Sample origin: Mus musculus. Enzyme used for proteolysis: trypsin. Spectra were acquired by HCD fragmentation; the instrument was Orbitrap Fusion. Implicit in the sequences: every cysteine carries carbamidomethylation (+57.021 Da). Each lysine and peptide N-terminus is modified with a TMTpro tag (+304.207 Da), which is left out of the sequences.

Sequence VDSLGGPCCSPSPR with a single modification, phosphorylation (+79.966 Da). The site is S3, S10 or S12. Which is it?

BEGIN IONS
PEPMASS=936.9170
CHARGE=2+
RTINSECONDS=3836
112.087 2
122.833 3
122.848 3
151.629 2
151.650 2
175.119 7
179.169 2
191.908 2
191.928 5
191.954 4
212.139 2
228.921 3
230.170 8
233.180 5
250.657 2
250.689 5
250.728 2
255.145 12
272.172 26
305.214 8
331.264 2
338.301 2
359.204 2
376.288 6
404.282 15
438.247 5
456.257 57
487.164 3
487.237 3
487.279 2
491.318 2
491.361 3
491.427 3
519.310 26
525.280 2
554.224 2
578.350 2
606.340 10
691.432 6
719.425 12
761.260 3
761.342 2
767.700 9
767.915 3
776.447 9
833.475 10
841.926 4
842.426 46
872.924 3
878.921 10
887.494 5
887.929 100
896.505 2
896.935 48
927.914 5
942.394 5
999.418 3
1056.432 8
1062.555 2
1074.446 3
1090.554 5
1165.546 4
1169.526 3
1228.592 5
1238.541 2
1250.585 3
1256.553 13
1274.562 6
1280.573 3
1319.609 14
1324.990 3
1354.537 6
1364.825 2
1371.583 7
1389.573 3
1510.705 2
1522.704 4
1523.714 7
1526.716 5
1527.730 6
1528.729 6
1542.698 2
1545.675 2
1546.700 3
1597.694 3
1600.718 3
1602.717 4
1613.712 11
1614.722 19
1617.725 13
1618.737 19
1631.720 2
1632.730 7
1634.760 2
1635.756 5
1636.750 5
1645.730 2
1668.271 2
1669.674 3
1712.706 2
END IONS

Site assignment: S10 (VDSLGGPCCS(ph)PSPR). S10 accounts for y3 at 359.204 and y4 at 456.257, which S12 cannot do. There is a fit between b3 at 606.340, b4 at 719.425 and b6 at 833.475 and S10, and none between b3 at 606.340, b4 at 719.425 and b6 at 833.475 and S3.

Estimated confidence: 99%
Peak labels:
887.929,precursor-H3PO4(2+)
456.257,y4
272.172,y2
519.310,b2
404.282,b1
1319.609,b10-H3PO4
1256.553,y12-H3PO4
719.425,b4
255.145,y2-NH3
833.475,b6
606.340,b3
776.447,b5
305.214,whole tag
1056.432,y10-H3PO4
175.119,y1
1371.583,y13-H3PO4
376.288,a1
1354.537,y12
691.432,a4
438.247,y4-H2O
942.394,y8-H3PO4
927.914,precursor-H2O(2+)
1090.554,b8
1169.526,y11-H3PO4
1250.585,b9
999.418,y9-H3PO4
491.318,a2
112.087,imm(R-NH3)
578.350,a3
1062.555,a8
525.280,y5-H3PO4
359.204,y3